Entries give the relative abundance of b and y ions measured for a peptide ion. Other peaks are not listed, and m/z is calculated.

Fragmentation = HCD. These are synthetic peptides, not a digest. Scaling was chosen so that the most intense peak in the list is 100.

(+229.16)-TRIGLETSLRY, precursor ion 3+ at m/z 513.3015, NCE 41
- 182.081, Intensität 27 y(1)
- 244.163, Intensität 43 b(2)++
- 329.216, Intensität 10 b(4)++
- 331.218, Intensität 17 b(1)
- 338.182, Intensität 14 y(2)
- 385.758, Intensität 16 b(5)++
- 450.279, Intensität 65 b(6)++
- 451.266, Intensität 19 y(3)
- 487.319, Intensität 16 b(2)
- 500.803, Intensität 52 b(7)++
- 538.298, Intensität 44 y(4)
- 544.319, Intensität 100 b(8)++
- 600.861, Intensität 32 b(9)++
- 639.346, Intensität 100 y(5)
- 768.389, Intensität 70 y(6)
- 881.473, Intensität 22 y(7)
- 938.494, Intensität 51 y(8)
- 1051.578, Intensität 29 y(9)
- 1087.631, Intensität 16 b(8)

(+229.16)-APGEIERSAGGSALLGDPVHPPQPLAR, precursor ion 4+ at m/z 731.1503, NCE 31
- 301.207, Intensität 5 b(1)
- 389.732, Intensität 29 y(7)++
- 458.262, Intensität 29 y(8)++
- 556.322, Intensität 38 y(10)++
- 681.404, Intensität 10 y(6)
- 699.383, Intensität 5 y(21)+++
- 706.870, Intensität 14 b(13)++
- 715.381, Intensität 33 b(20)+++
- 763.412, Intensität 14 b(14)++
- 778.457, Intensität 76 y(7)
- 819.954, Intensität 10 b(15)++
- 848.465, Intensität 5 b(16)++
- 905.978, Intensität 100 b(17)++
- 915.516, Intensität 10 y(8)
- 916.494, Intensität 5 b(26)+++
- 954.505, Intensität 10 b(18)++
- 1004.039, Intensität 52 b(19)++
- 1072.568, Intensität 10 b(20)++

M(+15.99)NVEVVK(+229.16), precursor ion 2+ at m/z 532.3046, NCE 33
- 262.086, Intensität 83 b(2)
- 361.154, Intensität 64 b(3)
- 376.276, Intensität 61 y(1)
- 475.344, Intensität 77 y(2)
- 490.197, Intensität 19 b(4)
- 574.413, Intensität 59 y(3)
- 589.265, Intensität 8 b(5)
- 703.455, Intensität 100 y(4)
- 802.524, Intensität 29 y(5)
- 916.567, Intensität 5 y(6)

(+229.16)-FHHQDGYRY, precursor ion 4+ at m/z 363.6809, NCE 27
- 182.081, Intensität 10 y(1)
- 217.790, Intensität 2 b(3)+++
- 257.652, Intensität 3 b(2)++
- 260.477, Intensität 7 b(4)+++
- 298.819, Intensität 32 b(5)+++
- 317.826, Intensität 8 b(6)+++
- 326.182, Intensität 26 b(3)++
- 338.182, Intensität 90 y(2)
- 377.239, Intensität 25 b(1)
- 390.211, Intensität 21 b(4)++
- 424.214, Intensität 6 b(8)+++
- 447.725, Intensität 20 b(5)++
- 469.709, Intensität 3 y(7)++
- 476.235, Intensität 21 b(6)++
- 501.246, Intensität 46 y(3)
- 514.298, Intensität 100 b(2)
- 557.767, Intensität 4 b(7)++
- 558.267, Intensität 51 y(4)
- 651.356, Intensität 14 b(3)
- 673.294, Intensität 10 y(5)
- 801.353, Intensität 3 y(6)

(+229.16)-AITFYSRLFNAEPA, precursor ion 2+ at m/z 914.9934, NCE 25
- 187.108, Intensität 29 y(2)
- 301.207, Intensität 12 b(1)
- 316.150, Intensität 2 y(3)
- 414.291, Intensität 13 b(2)
- 515.339, Intensität 5 b(3)
- 534.806, Intensität 1 b(7)++
- 662.407, Intensität 3 b(4)
- 664.882, Intensität 2 b(9)++
- 721.903, Intensität 4 b(10)++
- 757.422, Intensität 7 b(11)++
- 821.943, Intensität 100 b(12)++
- 825.471, Intensität 2 b(5)
- 870.470, Intensität 5 b(13)++
- 1004.516, Intensität 2 y(9)
- 1068.604, Intensität 1 b(7)
- 1167.579, Intensität 2 y(10)
- 1314.648, Intensität 3 y(11)
- 1415.695, Intensität 4 y(12)
- 1513.836, Intensität 2 b(11)
- 1528.779, Intensität 2 y(13)
- 1642.879, Intensität 6 b(12)

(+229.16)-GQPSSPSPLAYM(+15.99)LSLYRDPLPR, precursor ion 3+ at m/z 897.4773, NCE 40
- 175.119, Intensität 10 y(1)
- 272.172, Intensität 13 y(2)
- 287.192, Intensität 11 b(1)
- 385.256, Intensität 2 y(3)
- 415.250, Intensität 23 b(2)
- 482.309, Intensität 100 y(4)
- 512.303, Intensität 1 b(3)
- 597.336, Intensität 1 y(5)
- 599.335, Intensität 6 b(4)
- 686.367, Intensität 13 b(5)
- 870.452, Intensität 13 b(7)
- 1080.589, Intensität 4 b(9)
- 1151.626, Intensität 5 b(10)
- 1314.689, Intensität 1 b(11)

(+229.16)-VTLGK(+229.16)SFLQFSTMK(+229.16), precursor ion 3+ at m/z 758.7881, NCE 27
- 329.239, Intensität 33 b(1)
- 376.276, Intensität 50 y(1)
- 430.286, Intensität 8 b(2)
- 479.328, Intensität 17 b(5)++
- 507.316, Intensität 17 y(2)
- 522.845, Intensität 17 b(6)++
- 543.370, Intensität 8 b(3)
- 596.379, Intensität 50 b(7)++
- 608.364, Intensität 25 y(3)
- 652.921, Intensität 67 b(8)++
- 695.396, Intensität 50 y(4)
- 716.950, Intensität 100 b(9)++
- 790.484, Intensität 58 b(10)++
- 834.000, Intensität 33 b(11)++
- 842.464, Intensität 33 y(5)
- 866.497, Intensität 25 y(11)++
- 884.524, Intensität 17 b(12)++
- 950.044, Intensität 8 b(13)++
- 970.523, Intensität 25 y(6)
- 973.563, Intensität 50 y(13)++

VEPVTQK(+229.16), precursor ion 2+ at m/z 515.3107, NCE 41
- 229.118, Intensität 15 b(2)
- 376.276, Intensität 52 y(1)
- 401.255, Intensität 6 y(5)++
- 504.334, Intensität 30 y(2)
- 605.382, Intensität 100 y(3)
- 704.450, Intensität 17 y(4)
- 801.503, Intensität 14 y(5)

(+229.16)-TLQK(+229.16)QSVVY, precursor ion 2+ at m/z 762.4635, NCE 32
- 182.081, Intensität 2 y(1)
- 281.150, Intensität 2 y(2)
- 331.218, Intensität 14 b(1)
- 444.302, Intensität 8 b(2)
- 465.313, Intensität 11 b(4)++
- 529.342, Intensität 23 b(5)++
- 572.361, Intensität 11 b(3)
- 572.858, Intensität 78 b(6)++
- 622.392, Intensität 100 b(7)++
- 671.927, Intensität 77 b(8)++
- 929.618, Intensität 2 b(4)
- 952.567, Intensität 6 y(6)
- 1057.677, Intensität 3 b(5)
- 1080.625, Intensität 5 y(7)
- 1144.709, Intensität 3 b(6)
- 1193.709, Intensität 8 y(8)
- 1243.777, Intensität 2 b(7)

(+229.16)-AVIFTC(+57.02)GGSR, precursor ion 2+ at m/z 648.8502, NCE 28
- 175.119, Intensität 36 y(1)
- 262.151, Intensität 2 y(2)
- 301.207, Intensität 100 b(1)
- 319.172, Intensität 2 y(3)
- 376.194, Intensität 12 y(4)
- 400.276, Intensität 89 b(2)
- 513.360, Intensität 55 b(3)
- 536.225, Intensität 8 y(5)
- 637.272, Intensität 11 y(6)
- 660.428, Intensität 20 b(4)
- 761.476, Intensität 11 b(5)
- 784.341, Intensität 20 y(7)
- 897.425, Intensität 27 y(8)
- 921.507, Intensität 6 b(6)
- 978.528, Intensität 5 b(7)
- 996.493, Intensität 27 y(9)
- 1122.582, Intensität 8 b(9)

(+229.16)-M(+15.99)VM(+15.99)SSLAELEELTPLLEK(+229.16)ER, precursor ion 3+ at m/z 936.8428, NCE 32
- 175.119, Intensität 26 y(1)
- 331.213, Intensität 29 y(3)++
- 377.206, Intensität 18 b(1)
- 452.277, Intensität 5 y(5)++
- 476.274, Intensität 9 b(2)
- 557.345, Intensität 76 y(7)++
- 607.869, Intensität 36 y(8)++
- 623.309, Intensität 5 b(3)
- 661.419, Intensität 10 y(3)
- 664.411, Intensität 36 y(9)++
- 728.932, Intensität 31 y(10)++
- 790.462, Intensität 10 y(4)
- 793.454, Intensität 11 y(11)++
- 797.373, Intensität 12 b(5)
- 849.996, Intensität 20 y(12)++
- 903.546, Intensität 11 y(5)
- 914.517, Intensität 5 y(13)++
- 950.035, Intensität 9 y(14)++
- 981.495, Intensität 15 b(7)
- 1016.630, Intensität 5 y(6)
- 1050.094, Intensität 11 y(16)++
- 1093.609, Intensität 4 y(17)++
- 1110.537, Intensität 25 b(8)
- 1113.683, Intensität 100 y(7)
- 1214.731, Intensität 37 y(8)
- 1456.857, Intensität 5 y(10)
- 1585.900, Intensität 6 y(11)